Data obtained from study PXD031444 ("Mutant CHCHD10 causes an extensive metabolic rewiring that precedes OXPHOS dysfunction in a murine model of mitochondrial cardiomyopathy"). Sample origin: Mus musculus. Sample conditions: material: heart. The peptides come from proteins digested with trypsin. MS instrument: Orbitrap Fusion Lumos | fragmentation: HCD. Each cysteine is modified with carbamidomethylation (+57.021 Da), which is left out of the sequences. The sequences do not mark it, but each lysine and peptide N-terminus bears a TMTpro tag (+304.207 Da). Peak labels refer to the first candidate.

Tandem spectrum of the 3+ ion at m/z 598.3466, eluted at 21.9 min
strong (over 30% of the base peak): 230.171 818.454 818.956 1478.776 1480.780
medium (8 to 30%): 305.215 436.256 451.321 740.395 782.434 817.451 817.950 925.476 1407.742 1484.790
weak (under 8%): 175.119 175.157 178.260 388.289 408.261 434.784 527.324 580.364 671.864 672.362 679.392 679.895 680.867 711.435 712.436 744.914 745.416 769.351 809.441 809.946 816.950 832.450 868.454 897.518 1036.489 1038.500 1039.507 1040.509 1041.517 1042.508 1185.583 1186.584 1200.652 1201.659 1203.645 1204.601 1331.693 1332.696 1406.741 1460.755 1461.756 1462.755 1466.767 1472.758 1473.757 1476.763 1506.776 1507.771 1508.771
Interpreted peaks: 451.321 is y1+, 580.364 is y2+, 740.395 is y3+, 868.454 is y4+, 925.476 is y5+, 679.392 is y6++, 436.256 is b1+, 434.784 is b2++, 527.324 is b4++, 671.864 is b6++, 408.261 is a1+, 305.215 is intact tag, 672.362 is b6++ 13C, 679.895 is y6++ 13C
Best candidate: MKGQCEK
Confidence in the match: probable
Modifications: only the fixed ones | Monoisotopic mass: 1792.0157 Da | Precursor mass error: +1.3 ppm | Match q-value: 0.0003 | From protein: Clusterin (Clu, Q06890) | Position in protein: 297-303 | Order not shown by the fragments: none